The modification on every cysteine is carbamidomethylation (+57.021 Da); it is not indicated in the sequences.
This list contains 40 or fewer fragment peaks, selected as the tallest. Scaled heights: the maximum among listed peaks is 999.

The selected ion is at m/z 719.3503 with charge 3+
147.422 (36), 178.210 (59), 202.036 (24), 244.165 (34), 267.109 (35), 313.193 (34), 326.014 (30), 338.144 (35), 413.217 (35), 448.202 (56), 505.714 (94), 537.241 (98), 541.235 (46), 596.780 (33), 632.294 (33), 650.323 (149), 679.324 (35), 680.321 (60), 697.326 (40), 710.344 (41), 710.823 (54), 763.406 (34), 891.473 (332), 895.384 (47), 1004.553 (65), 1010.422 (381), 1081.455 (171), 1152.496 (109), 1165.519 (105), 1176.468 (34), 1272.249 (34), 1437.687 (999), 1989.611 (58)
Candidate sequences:
* AEHAQLLAGLAAN(+0.98)TDHEHEK - 99%
Molecular formula: C91H142N28O33
Calculated monoisotopic mass: 2155.0294 Da
Mass error: -0.2 ppm
Intensity explained: 51%
Bonds covered: 11 of 19
Species: Trichoplusia ni
Assignments:
267.109: int. EH
338.144: b3
413.217: y3
448.202: y7^2
505.714: y8^2
537.241: b5
541.235: y9^2
650.323: b6
679.324: y5
697.326: y13^2
763.406: b7
891.473: b9
895.384: y7
1004.553: b10
1010.422: y8
1081.455: y9
1152.496: y10

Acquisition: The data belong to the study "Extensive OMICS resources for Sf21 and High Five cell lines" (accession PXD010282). Organisms in this study: Spodoptera frugiperda and Trichoplusia ni. Recorded for this sample: strain: High Five; material: cells; extract: tryptic peptides, high pH reversed-phase prefractionated; method: MaxQuant Andromeda peak list, HCD FTMS. The peptides come from proteins digested with trypsin. Fragment m/z values are singly charged equivalents where a charge could be assigned, and as recorded otherwise.